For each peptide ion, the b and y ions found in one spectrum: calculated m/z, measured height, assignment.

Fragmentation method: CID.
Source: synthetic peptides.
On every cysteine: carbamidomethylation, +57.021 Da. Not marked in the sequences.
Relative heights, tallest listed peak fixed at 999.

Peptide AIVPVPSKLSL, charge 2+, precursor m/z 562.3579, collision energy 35
185.13,100 = b2+
219.13,14 = y2+
274.18,1 = y5++
284.20,269 = b3+
322.70,6 = y6++
332.22,26 = y3+
372.24,3 = y7++
381.25,26 = b4+
420.76,420 = y8++
453.29,15 = b9++
460.31,32 = y4+
470.30,296 = y9++
480.32,249 = b5+
496.81,201 = b10++
526.84,27 = y10++
547.34,18 = y5+
577.37,3 = b6+
644.40,443 = y6+
664.40,50 = b7+
743.47,13 = y7+
792.50,26 = b8+
840.52,999 = y8+
905.58,31 = b9+
939.59,39 = y9+
992.61,39 = b10+
1052.67,1 = y10+

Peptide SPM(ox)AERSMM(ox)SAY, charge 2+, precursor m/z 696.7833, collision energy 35
253.12,13 = y2+
332.13,7 = b3+
340.15,32 = y3+
388.17,4 = b7++
403.16,23 = b4+
431.18,1 = y7++
487.19,36 = y4+
495.70,15 = y8++
527.21,110 = b9++
532.21,42 = b5+
570.73,146 = b10++
604.74,20 = y10++
606.25,999 = b11++
618.23,16 = y5+
653.27,49 = y11++
705.26,3 = y6+
775.34,24 = b7+
861.36,38 = y7+
906.38,70 = b8+
990.40,32 = y8+
1053.42,135 = b9+
1061.44,42 = y9+
1140.45,24 = b10+
1208.47,13 = y10+
1211.49,34 = b11+

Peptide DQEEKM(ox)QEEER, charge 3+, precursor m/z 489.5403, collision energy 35
152.58,1 = y2++
175.12,19 = y1+
217.11,4 = y3++
244.09,190 = b2+
281.63,4 = y4++
304.16,36 = y2+
345.66,21 = y5++
373.14,55 = b3+
389.16,17 = b6++
419.17,27 = y6++
433.20,141 = y3+
453.19,59 = b7++
483.22,162 = y7++
502.18,29 = b4+
517.71,51 = b8++
547.74,268 = y8++
562.25,64 = y4+
582.23,20 = b9++
612.26,999 = y9++
630.27,16 = b5+
646.75,9 = b10++
676.29,6 = y10++
690.31,25 = y5+
777.31,17 = b6+
837.34,4 = y6+
905.37,4 = b7+
965.44,1 = y7+
1034.41,1 = b8+
1094.48,1 = y8+
1163.45,1 = b9+

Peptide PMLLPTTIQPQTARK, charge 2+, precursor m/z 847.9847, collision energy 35
303.21,19 = y2+
342.18,186 = b3+
374.25,23 = y3+
455.27,123 = b4+
471.28,13 = y8++
475.30,19 = y4+
521.80,7 = y9++
552.32,26 = b5+
572.33,46 = y10++
603.36,22 = y5+
620.85,120 = y11++
653.37,13 = b6+
677.40,118 = y12++
700.41,239 = y6+
733.94,92 = y13++
754.42,69 = b7+
774.93,82 = b14++
799.46,50 = y14++
828.47,128 = y7+
867.50,28 = b8+
941.55,87 = y8+
995.56,87 = b9+
1042.60,44 = y9+
1092.61,13 = b10+
1143.65,39 = y10+
1220.67,11 = b11+
1240.70,999 = y11+
1321.72,24 = b12+
1353.78,59 = y12+
1392.76,17 = b13+
1466.87,18 = y13+
1548.86,21 = b14+

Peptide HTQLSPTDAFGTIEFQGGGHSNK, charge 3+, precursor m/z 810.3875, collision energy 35
239.11,55 = b2+
243.13,25 = y4++
261.16,83 = y2+
271.64,3 = y5++
300.15,36 = y6++
328.66,22 = y7++
348.19,155 = y3+
367.17,38 = b3+
383.20,38 = b7++
440.71,97 = b8++
466.22,113 = y9++
476.23,92 = b9++
480.26,136 = b4+
485.25,102 = y4+
542.27,98 = y5+
549.76,340 = b10++
567.29,339 = b5+
578.28,141 = b11++
587.29,152 = y11++
599.29,190 = y6+
628.80,209 = b12++
637.81,122 = y12++
656.31,740 = y7+
664.34,100 = b6+
666.32,371 = y13++
685.34,82 = b13++
739.85,317 = y14++
749.86,176 = b14++
765.39,196 = b7+
775.37,400 = y15++
784.37,741 = y8+
823.40,112 = b15++
880.42,373 = b8+
883.41,71 = y17++
887.43,77 = b16++
931.44,871 = y9+
944.45,160 = b18++
951.45,460 = b9+
972.96,119 = b19++
975.45,621 = y19++
1032.00,812 = y20++
1041.49,299 = b20++
1060.48,999 = y10+
1085.00,194 = b21++
1096.02,590 = y21++
1098.52,440 = b10+
1142.02,144 = b22++
1146.55,385 = y22++
1155.54,126 = b11+
1173.56,260 = y11+
1256.59,159 = b12+
1274.61,92 = y12+
1331.63,258 = y13+
1369.67,91 = b13+
1478.70,40 = y14+
1498.72,49 = b14+
1549.74,36 = y15+
1645.79,22 = b15+
1664.77,4 = y16+
1887.89,3 = b18+

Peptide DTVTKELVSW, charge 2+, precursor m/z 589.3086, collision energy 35
205.10,167 = y1+
217.08,29 = b2+
273.15,2 = b5++
292.13,726 = y2+
316.15,27 = b3+
391.20,163 = y3+
417.20,90 = b4+
443.75,4 = b8++
481.27,121 = y8++
487.26,89 = b9++
504.28,24 = y4+
545.29,34 = b5+
633.32,40 = y5+
674.34,22 = b6+
761.42,152 = y6+
787.42,250 = b7+
862.47,275 = y7+
886.49,999 = b8+
961.54,115 = y8+
973.52,293 = b9+

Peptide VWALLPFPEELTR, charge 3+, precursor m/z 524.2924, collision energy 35
175.12,36 = y1+
195.13,1 = y3++
276.17,7 = y2+
286.15,93 = b2+
357.19,30 = b3+
372.70,999 = y6++
389.25,47 = y3+
446.23,49 = y7++
470.28,72 = b4+
494.76,250 = y8++
518.29,64 = y4+
551.30,57 = y9++
583.36,326 = b5+
607.84,15 = y10++
643.36,157 = y11++
647.34,93 = y5+
680.41,293 = b6+
736.40,13 = y12++
744.39,613 = y6+
827.48,464 = b7+
891.46,19 = y7+
924.53,1 = b8+
988.51,34 = y8+
1053.58,3 = b9+
1101.59,1 = y9+
1182.62,2 = b10+

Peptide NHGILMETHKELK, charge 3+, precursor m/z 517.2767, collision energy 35
147.11,6 = y1+
155.07,1 = b3++
195.12,12 = y3++
252.11,234 = b2+
259.17,5 = y4++
260.20,339 = y2+
309.13,43 = b3+
327.70,38 = y5++
333.67,8 = b6++
378.22,175 = y6++
389.24,40 = y3+
398.19,13 = b7++
422.21,57 = b4+
442.75,34 = y7++
448.72,9 = b8++
508.27,137 = y8++
517.25,5 = b9++
517.33,5 = y4+
535.30,55 = b5+
564.81,73 = y9++
581.30,74 = b10++
621.35,76 = y10++
645.82,876 = b11++
649.86,999 = y11++
654.39,84 = y5+
666.34,110 = b6+
702.36,226 = b12++
718.39,38 = y12++
755.44,55 = y6+
795.38,92 = b7+
884.48,31 = y7+
896.43,21 = b8+
1015.52,12 = y8+
1033.49,5 = b9+
1128.61,2 = y9+
1161.58,1 = b10+
1241.69,1 = y10+

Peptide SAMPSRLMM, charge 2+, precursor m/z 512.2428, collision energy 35
150.06,36 = y1+
159.08,22 = b2+
281.10,58 = y2+
290.12,141 = b3+
315.66,3 = b6++
319.16,4 = y5++
367.69,310 = y6++
372.20,26 = b7++
387.17,17 = b4+
394.18,23 = y3+
433.21,695 = y7++
437.72,216 = b8++
474.20,11 = b5+
550.28,16 = y4+
630.30,27 = b6+
637.32,19 = y5+
734.37,999 = y6+
743.39,98 = b7+
865.41,58 = y7+
874.43,226 = b8+
936.45,1 = y8+

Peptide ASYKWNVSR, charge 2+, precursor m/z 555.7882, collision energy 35
159.08,2 = b2+
175.12,24 = y1+
238.13,1 = y4++
262.15,46 = y2+
322.14,13 = b3+
331.17,3 = y5++
361.22,45 = y3+
395.22,184 = y6++
425.22,5 = b7++
450.23,44 = b4+
475.26,275 = y4+
476.75,271 = y7++
520.27,112 = y8++
636.31,57 = b5+
661.34,999 = y5+
750.36,13 = b6+
789.44,152 = y6+
849.43,21 = b7+
936.46,18 = b8+
952.50,33 = y7+
1039.53,2 = y8+

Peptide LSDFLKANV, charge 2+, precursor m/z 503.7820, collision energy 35
201.12,303 = b2+
216.13,4 = y4++
232.13,45 = y2+
303.17,50 = y3+
316.15,178 = b3+
346.21,8 = y6++
403.72,35 = y7++
431.26,480 = y4+
447.24,31 = y8++
463.22,276 = b4+
544.35,584 = y5+
576.30,352 = b5+
691.41,373 = y6+
704.40,72 = b6+
775.43,101 = b7+
806.44,999 = y7+
889.48,193 = b8+
893.47,224 = y8+